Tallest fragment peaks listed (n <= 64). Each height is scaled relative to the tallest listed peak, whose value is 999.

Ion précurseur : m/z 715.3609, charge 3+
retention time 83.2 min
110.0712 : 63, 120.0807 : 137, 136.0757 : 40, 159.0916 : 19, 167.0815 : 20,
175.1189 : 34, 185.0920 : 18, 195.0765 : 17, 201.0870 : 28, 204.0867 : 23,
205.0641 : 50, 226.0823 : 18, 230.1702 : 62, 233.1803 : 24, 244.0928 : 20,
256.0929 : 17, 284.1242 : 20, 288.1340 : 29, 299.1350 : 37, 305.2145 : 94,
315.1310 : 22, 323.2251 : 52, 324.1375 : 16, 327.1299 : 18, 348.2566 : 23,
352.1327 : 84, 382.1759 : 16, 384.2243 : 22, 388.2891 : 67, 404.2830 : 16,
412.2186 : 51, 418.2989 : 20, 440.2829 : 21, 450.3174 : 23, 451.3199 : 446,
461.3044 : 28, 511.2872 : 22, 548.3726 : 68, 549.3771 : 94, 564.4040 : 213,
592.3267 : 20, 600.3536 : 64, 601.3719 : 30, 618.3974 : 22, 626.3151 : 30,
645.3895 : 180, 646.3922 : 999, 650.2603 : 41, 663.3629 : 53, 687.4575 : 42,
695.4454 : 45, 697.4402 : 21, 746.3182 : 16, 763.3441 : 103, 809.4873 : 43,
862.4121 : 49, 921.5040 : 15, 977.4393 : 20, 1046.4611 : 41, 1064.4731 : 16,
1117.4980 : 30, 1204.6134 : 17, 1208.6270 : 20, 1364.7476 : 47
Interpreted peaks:
ion	m/z
y1	451.3199
y2	564.4040
y3	695.4454
y4	809.4873
b2	205.0641
b3	352.1327
b6	650.2603
b7	763.3441
b8	862.4121
b9	977.4393
b10	1064.4731
y5-NH3	921.5040
b3-CH4SO	288.1340
b7-NH3	746.3182
b10-H2O	1046.4611
b11-H2O	1117.4980
a3	324.1375
PSN internal	299.1350
AEN internal	315.1310
PSNI internal	412.2186
PSNIV internal	511.2872
PSNIVD internal	626.3151
imm. F	120.0807
intact tag	305.2145
Peptide candidates:
* M[+15.9949]GFPSNIVDSAAENMIK[+304.2071] | 0.99
Modified residues: oxidation on M1 and a TMTpro tag on K17
Molecular formula: C86[13C]7H151N21[15N]2O30S2
Calculated monoisotopic mass: 2143.0614 Da
Intensity explained: 41%
Backbone bonds with an ion: 11 of 16
Observed mass: 2143.061 Da
Stretches of unproven order: M1-G2, P4-N6, A11-E13

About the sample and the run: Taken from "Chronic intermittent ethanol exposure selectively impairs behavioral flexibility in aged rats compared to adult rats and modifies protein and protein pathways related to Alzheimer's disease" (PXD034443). Taxon: Rattus norvegicus. Conditions of this sample: material: hippocampus; time: young adult (8 weeks old at start); tmt mix: ethanol gavage and water gavage rats; fraction: 23. Proteins were digested with trypsin. Instrument for these spectra: Q Exactive HF.